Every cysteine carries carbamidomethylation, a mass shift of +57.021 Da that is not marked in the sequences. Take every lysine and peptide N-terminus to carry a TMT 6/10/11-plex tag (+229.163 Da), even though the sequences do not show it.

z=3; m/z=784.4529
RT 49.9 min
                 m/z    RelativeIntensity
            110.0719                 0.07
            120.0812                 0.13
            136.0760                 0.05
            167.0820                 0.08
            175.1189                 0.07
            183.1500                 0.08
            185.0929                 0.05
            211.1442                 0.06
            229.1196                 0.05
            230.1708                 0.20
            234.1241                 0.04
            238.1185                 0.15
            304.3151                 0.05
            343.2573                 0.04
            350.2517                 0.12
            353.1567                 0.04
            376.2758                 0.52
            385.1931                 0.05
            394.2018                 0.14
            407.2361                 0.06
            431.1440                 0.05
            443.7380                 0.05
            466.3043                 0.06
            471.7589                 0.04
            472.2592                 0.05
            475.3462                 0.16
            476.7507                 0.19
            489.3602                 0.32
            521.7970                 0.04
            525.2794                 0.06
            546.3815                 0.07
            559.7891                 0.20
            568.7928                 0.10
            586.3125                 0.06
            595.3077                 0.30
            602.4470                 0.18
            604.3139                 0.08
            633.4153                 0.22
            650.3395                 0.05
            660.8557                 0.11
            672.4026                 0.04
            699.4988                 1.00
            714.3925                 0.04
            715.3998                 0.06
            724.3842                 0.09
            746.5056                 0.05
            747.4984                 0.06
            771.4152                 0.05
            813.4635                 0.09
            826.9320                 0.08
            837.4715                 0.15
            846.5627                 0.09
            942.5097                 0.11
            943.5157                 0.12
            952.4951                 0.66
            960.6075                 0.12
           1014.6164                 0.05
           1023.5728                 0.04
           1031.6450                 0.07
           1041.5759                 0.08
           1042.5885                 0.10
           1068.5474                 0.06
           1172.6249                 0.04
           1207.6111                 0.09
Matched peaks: 376.2758 [y1], 489.3602 [y2], 602.4470 [y3], 699.4988 [y4], 350.2517 [y4(2+)], 846.5627 [y5], 960.6075 [y6], 1031.6450 [y7], 943.5157 [y15(2+)], 466.3043 [b2], 724.3842 [b4], 837.4715 [b5], 952.4951 [b6], 476.7507 [b6(2+)], 525.2794 [b7(2+)], 568.7928 [b8(2+)], 1207.6111 [b9], 604.3139 [b9(2+)], 660.8557 [b10(2+)], 826.9320 [b13(2+)], 1014.6164 [y7-17], 559.7891 [b8-18(2+)], 595.3077 [b9-18(2+)], 167.0820 [internal-PS-18], 183.1500 [internal-PL-28], 185.0929 [internal-PS], 211.1442 [internal-PL], 229.1196 [internal-VE], 472.2592 [internal-NFPL], 110.0719 [imm(H)], 120.0812 [imm(F)], 230.1708 [cleaved tag]
Top candidate: HVEELDPSALANFPLLK (confidence 0.99)
PTMs: only the fixed ones
Theoretical neutral mass: 2350.3302 Da
Intensity explained: 71%
Bonds covered: 14 of 16
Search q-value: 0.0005
Protein match: Glutathione S-transferase alpha-3 (Gsta3, P04904)
Protein positions: 166-182
Species: Rattus norvegicus
Cleavage: one end was not made by the enzyme

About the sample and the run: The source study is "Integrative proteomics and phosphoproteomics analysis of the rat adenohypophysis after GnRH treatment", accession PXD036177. This one is from Rattus norvegicus. The sample: material: adenohypophysis; multiplexed conditions: negative control and GnRH (gonadorelin) treated. The proteins had been digested by trypsin. Spectra were recorded on Q Exactive HF using HCD fragmentation.